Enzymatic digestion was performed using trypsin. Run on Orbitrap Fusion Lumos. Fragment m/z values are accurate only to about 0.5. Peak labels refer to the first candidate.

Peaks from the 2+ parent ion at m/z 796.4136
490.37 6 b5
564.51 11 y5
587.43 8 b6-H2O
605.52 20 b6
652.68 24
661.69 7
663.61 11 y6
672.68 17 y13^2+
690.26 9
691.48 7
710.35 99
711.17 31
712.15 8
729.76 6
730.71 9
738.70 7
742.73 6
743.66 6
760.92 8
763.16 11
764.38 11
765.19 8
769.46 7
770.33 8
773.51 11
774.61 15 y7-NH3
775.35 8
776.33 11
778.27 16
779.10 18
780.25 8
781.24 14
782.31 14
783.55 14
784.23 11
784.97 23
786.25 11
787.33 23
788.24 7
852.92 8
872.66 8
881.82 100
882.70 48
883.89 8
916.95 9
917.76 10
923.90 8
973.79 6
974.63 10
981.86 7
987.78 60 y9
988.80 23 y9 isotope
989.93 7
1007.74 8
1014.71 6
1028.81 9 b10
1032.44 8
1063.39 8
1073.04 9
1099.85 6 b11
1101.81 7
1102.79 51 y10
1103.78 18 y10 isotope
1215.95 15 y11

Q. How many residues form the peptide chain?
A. It has 15 residues.

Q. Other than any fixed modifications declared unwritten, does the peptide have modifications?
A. Yes, this peptide carries oxidation on M13.

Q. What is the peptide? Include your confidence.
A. TFGALDPVQVAQM[+15.9949]AK (high)